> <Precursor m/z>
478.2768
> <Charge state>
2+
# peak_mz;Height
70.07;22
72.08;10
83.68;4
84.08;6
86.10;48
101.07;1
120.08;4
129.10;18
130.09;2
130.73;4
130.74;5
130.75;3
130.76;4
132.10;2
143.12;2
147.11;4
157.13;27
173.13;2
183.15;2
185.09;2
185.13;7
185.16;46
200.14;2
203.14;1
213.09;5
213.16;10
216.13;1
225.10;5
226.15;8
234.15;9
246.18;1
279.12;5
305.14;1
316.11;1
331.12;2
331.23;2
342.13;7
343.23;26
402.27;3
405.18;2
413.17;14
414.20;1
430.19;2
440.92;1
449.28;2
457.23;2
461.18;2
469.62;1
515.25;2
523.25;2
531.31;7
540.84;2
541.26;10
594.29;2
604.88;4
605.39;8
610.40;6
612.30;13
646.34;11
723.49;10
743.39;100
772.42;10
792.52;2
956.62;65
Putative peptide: VIPDEAKAL (very strong)
Modifications: none; Precursor error: +0.5 ppm; Share of listed intensity explained: 55%; Bond coverage: 7 of 8; Protein: Serine/arginine-rich splicing factor 11 (SRSF11, Q05519); Organism: Homo sapiens; Neutral mass: 954.539 Da
Fragment assignments: 70.07 imm. P | 72.08 imm. V | 84.08 imm. K-NH3 | 86.10 imm. L/I | 132.10 y1+ | 185.09 int. PD-CO | 185.13 y2-H2O+ | 185.16 a2+ | 200.14 int. AK | 203.14 y2+ | 213.09 int. PD | 213.16 b2+ | 316.11 int. DEA | 331.23 y3+ | 342.13 int. PDE | 402.27 y4+ | 413.17 int. PDEA | 531.31 y5+ | 541.26 int. PDEAK | 612.30 int. PDEAKA | 646.34 y6+ | 743.39 y7+

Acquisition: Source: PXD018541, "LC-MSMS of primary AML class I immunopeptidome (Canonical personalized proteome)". The sample under study is from Homo sapiens. The sample: material: leukemic blasts; clinical group: acute myeloid leukemia; extract: MHC class I peptides. The peptides were not produced by a protease digestion step. Spectra from Q Exactive HF.